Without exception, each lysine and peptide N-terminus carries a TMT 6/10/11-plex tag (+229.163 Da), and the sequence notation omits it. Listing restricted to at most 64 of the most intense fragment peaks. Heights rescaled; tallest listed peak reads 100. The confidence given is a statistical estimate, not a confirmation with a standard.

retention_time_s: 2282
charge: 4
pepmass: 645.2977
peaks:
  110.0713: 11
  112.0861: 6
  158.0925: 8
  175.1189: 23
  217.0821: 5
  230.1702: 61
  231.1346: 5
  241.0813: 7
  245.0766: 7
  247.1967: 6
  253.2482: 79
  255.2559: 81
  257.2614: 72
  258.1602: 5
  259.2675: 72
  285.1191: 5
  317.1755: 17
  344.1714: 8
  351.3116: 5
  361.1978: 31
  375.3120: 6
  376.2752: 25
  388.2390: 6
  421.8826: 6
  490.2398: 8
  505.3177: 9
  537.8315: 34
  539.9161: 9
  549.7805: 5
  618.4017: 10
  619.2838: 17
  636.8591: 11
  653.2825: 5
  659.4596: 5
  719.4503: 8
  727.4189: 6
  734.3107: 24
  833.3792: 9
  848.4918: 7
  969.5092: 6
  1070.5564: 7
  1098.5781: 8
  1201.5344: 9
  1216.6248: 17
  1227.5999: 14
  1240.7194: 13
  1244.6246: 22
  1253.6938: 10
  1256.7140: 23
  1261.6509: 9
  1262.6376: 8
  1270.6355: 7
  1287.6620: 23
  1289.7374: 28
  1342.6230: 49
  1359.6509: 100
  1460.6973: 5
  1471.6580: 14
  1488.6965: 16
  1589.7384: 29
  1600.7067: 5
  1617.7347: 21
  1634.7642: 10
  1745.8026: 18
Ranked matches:
* ERWEREEDEEQVDEEWR, almost certain, 99%
Mass error: +1.8 ppm | Cleavages seen: 11 of 16 | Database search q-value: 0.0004 | Precursor neutral mass: 2577.162 Da
Ion assignments:
112.0861 → R-NH3 immonium
158.0925 → y1-NH3
175.1189 → y1
230.1702 → intact tag
258.1602 → b2++
344.1714 → y2-NH3
361.1978 → y2
490.2398 → y3
539.9161 → b10+++
549.7805 → b6-NH3++
619.2838 → y4
734.3107 → y5
833.3792 → y6
969.5092 → b5-NH3
1216.6248 → a7
1227.5999 → b7-NH3
1244.6246 → b7
1342.6230 → b8-NH3
1359.6509 → b8
1460.6973 → a9
1471.6580 → b9-NH3
1488.6965 → b9
1589.7384 → a10
1600.7067 → b10-NH3
1617.7347 → b10
1745.8026 → b11

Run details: This one is from Lathyrus oleraceus subsp. oleraceus. Conditions of this sample: material: seed protein isolate. Peptides were produced with trypsin as the protease. The measurements were made on Q Exactive.